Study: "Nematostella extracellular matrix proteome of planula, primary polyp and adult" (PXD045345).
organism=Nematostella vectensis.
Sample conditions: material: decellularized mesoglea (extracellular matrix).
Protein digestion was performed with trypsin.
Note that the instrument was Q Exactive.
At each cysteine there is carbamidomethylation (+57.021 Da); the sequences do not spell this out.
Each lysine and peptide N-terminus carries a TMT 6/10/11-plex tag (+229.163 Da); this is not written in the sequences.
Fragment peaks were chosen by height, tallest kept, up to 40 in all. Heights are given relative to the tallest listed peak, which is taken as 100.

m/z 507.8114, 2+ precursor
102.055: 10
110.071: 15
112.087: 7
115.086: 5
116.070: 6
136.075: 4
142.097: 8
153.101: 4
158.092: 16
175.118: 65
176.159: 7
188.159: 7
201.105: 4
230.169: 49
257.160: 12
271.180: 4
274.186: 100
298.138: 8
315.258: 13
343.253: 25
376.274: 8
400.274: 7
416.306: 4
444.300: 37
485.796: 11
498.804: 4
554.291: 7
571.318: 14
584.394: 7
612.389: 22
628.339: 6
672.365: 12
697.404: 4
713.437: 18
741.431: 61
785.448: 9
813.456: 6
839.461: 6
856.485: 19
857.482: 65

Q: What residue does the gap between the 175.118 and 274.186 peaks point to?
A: Here the gap is 99.068, a match for valine (V) with its residue mass of 99.068.

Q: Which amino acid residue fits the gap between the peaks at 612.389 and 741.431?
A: Between the peaks lies a gap of 129.042, matching glutamate (E), for which the residue mass is 129.043.

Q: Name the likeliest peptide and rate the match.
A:
1. LTPAEVR (98%)

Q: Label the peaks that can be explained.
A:
102.055 → imm E
112.087 → imm R-NH3
158.092 → y1-NH3
175.118 → y1
230.169 → tag ion
257.160 → y2-NH3
274.186 → y2
298.138 → internal PAE
315.258 → a1
343.253 → b1
416.306 → a2
444.300 → b2
498.804 → prec-H2O^2+
554.291 → y5-NH3
571.318 → y5
584.394 → a4
612.389 → b4
672.365 → y6
713.437 → a5
741.431 → b5

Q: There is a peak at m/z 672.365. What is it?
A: At m/z 672.365 the ion is y6, which denotes the last 6 residues (TPAEVR), charge 1+.

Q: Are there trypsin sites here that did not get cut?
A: The peptide contains none.